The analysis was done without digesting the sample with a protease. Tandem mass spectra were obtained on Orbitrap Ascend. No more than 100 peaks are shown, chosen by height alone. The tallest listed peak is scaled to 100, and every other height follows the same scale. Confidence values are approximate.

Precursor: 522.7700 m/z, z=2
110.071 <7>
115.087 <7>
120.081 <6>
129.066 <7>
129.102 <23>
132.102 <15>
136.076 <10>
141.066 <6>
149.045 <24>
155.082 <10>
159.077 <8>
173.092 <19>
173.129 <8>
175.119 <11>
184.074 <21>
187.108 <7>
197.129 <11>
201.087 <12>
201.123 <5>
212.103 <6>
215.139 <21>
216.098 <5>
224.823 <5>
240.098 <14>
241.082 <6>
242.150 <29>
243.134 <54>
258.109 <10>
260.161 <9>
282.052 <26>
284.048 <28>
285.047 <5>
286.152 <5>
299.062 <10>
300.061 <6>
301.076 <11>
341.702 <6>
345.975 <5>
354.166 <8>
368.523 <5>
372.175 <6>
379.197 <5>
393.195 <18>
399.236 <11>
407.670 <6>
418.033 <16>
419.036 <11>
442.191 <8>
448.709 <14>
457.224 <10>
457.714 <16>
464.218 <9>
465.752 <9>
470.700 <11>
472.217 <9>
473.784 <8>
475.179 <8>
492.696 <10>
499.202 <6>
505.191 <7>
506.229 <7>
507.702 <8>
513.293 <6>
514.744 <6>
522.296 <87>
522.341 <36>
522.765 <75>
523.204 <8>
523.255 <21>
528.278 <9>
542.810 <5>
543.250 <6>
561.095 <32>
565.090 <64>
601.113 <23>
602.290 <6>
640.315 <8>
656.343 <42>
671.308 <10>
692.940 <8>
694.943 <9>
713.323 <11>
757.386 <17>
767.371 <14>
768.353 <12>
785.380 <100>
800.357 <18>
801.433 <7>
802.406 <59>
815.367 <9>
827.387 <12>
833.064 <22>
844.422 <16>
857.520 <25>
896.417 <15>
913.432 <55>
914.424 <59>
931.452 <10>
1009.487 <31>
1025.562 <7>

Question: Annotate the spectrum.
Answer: 132.102 (y1); 215.139 (a2); 242.150 (y2-H2O); 243.134 (b2); 260.161 (y2); 372.175 (y3-NH3); 393.195 (b6++); 399.236 (b3); 448.709 (b7-NH3++); 457.224 (b7++); 457.714 (y7-NH3++); 528.278 (b4); 543.250 (EREQ internal); 656.343 (b5); 757.386 (a6); 767.371 (b6-H2O); 768.353 (b6-NH3); 785.380 (b6); 802.406 (y6); 896.417 (b7-NH3); 913.432 (b7); 914.424 (y7-NH3); 931.452 (y7)

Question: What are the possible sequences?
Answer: LEREQEQL - confident, 99%